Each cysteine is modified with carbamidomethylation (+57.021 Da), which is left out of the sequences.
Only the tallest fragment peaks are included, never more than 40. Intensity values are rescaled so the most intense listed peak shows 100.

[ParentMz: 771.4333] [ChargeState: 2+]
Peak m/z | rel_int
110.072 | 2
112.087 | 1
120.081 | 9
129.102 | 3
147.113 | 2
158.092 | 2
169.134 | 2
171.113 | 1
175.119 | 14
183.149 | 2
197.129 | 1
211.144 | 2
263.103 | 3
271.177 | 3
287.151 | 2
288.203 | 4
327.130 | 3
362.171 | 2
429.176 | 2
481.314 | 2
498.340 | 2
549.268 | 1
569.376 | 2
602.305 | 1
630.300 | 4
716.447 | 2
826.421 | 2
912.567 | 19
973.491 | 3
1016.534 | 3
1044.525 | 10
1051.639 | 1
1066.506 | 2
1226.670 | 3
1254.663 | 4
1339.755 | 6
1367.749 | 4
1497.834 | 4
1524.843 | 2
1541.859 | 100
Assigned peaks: 1541.859 parent, 912.567 y8, 175.119 y1, 1044.525 b9, 120.081 F immonium, 1339.755 a12, 288.203 y2, 1254.663 b11, 630.300 b5, 1367.749 b12, 327.130 b3, 973.491 b8, 1226.670 a11, 1016.534 a9, 271.177 y2-NH3, 716.447 y6, 498.340 y4, 481.314 y4-NH3, 826.421 b7, 158.092 y1-NH3, 569.376 y5, 1051.639 y9-NH3, 112.087 R-NH3 immonium, 602.305 a5
Candidates, best first: {"(pyro)-QNTFRPVFAPLLR": "99%"}
Modified residues: cyclisation to pyroglutamate on the N-terminus | Theoretical neutral mass: 1540.8514 Da | Error: +0.4 ppm | Explained intensity: 87% | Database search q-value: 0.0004 | Stretches of unproven order: Q1-T3, F4-R5, P6-V7, P10-L11

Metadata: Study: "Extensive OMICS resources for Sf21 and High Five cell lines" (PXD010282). The study's record names Spodoptera frugiperda and Trichoplusia ni. Experimental condition: strain: Sf21; material: cells; extract: tryptic peptides, high pH reversed-phase prefractionated; method: MaxQuant Andromeda peak list, HCD FTMS. The peptides result from digestion with trypsin. Multiply charged fragments may be listed at their singly charged m/z, since the data were charge-deconvoluted.